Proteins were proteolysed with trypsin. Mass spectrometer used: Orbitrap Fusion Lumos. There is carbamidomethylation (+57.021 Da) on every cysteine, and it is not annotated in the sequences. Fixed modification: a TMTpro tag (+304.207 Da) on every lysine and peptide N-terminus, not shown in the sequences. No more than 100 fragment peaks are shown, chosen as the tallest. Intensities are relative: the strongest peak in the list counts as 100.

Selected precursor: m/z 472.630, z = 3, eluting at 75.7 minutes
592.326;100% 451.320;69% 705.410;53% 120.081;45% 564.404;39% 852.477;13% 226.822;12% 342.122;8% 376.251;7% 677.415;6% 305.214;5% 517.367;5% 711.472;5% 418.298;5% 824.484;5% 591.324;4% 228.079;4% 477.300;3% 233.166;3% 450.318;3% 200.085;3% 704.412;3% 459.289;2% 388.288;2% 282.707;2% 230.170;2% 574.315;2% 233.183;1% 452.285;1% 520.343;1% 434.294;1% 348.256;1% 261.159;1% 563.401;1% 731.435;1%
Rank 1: ATDLFLK
Chance of being right: 0.98
Lower-ranked matches: nothing close
Modifications: only the fixed ones | Monoisotopic mass: 1414.8681 Da | Share of listed intensity explained: 87% | Precursor neutral mass: 1414.868 Da
Ion assignments:
mz,ion
120.081,immonium F
233.166,LF-28 internal
261.159,LF internal
282.707,y2^2
305.214,intact tag
348.256,a1
376.251,b1
434.294,y1-17
451.320,y1
459.289,b2-18
477.300,b2
564.404,y2
574.315,b3-18
592.326,b3
677.415,a4
705.410,b4
711.472,y3
824.484,a5
852.477,b5